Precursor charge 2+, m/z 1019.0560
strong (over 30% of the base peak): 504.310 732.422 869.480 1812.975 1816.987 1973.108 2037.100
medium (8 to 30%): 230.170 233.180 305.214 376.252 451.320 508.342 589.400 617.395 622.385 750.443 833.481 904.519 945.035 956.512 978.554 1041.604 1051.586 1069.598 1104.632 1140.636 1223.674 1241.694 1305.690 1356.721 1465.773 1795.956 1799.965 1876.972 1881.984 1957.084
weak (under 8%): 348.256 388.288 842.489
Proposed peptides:
#1 (+304.21)-AQIN(+0.98)HSIAM(+15.99)QNGK(+304.21) 0.99
PTMs: a TMTpro tag on the N-terminus, deamidation on N4, oxidation on M9 and a TMTpro tag on K13 | Mass error: +0.2 ppm | Intensity explained: 63% | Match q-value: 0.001 | From protein: Myozenin-2 (MYOZ2, Q9NPC6) | Protein positions: 79-91 | Organism: Homo sapiens
Peaks accounted for: 305.21 (intact tag), 348.26 (a1), 376.25 (b1), 451.32 (y1), 504.31 (b2), 508.34 (y2), 589.40 (a3), 617.40 (b3), 622.39 (y3), 732.42 (b4), 750.44 (y4), 833.48 (y5-64), 869.48 (b5), 904.52 (y6-64), 956.51 (b6), 1041.60 (a7), 1051.59 (b7-18), 1069.60 (b7), 1104.63 (y8-64), 1140.64 (b8), 1223.67 (b9-64), 1241.69 (y9-64), 1305.69 (y9), 1356.72 (y10-64), 1465.77 (b11-64), 2037.10 (parent)

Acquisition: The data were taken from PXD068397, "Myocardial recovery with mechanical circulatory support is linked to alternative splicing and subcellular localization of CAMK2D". Sample: Homo sapiens. Enzymatic digestion was performed using trypsin. Spectrometer: Q Exactive HF-X. Note that fragments of known charge are reported as if singly charged.